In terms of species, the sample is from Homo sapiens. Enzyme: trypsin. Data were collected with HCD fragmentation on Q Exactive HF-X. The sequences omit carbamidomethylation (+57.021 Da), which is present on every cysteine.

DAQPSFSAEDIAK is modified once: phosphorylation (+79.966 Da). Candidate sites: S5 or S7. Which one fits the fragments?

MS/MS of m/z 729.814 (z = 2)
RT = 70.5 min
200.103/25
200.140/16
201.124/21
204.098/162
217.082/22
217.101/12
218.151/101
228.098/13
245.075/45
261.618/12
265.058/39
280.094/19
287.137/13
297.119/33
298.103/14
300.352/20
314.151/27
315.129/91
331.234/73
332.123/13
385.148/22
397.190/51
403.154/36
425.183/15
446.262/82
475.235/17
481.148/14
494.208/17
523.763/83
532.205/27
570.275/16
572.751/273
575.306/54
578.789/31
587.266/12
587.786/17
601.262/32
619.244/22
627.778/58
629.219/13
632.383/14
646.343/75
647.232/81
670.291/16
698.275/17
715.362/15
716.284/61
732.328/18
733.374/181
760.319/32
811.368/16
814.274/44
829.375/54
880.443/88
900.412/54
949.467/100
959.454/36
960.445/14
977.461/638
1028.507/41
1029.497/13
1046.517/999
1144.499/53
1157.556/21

The modification is placed on S5, which gives DAQPS(ph)FSAEDIAK. S5 accounts for y7 at 733.374 and y8 at 880.443, which S7 cannot do.

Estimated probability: 0.99
Explained peaks: 200.103 [int(AQ)], 200.140 [y2-H2O], 201.124 [y2-NH3], 217.082 [int(ED-CO)], 218.151 [y2], 245.075 [int(ED)], 265.058 [int(PS(ph))], 287.137 [a3], 297.119 [b3-H2O], 298.103 [b3-NH3], 315.129 [b3], 331.234 [y3], 446.262 [y4], 475.235 [y9-H3PO4^2], 523.763 [y10-H3PO4^2], 572.751 [y10^2], 575.306 [y5], 587.786 [y11-H3PO4^2], 627.778 [y11-H2O^2], 646.343 [y6], 715.362 [y7-H2O], 733.374 [y7], 880.443 [y8], 949.467 [y9-H3PO4], 1046.517 [y10-H3PO4], 1144.499 [y10]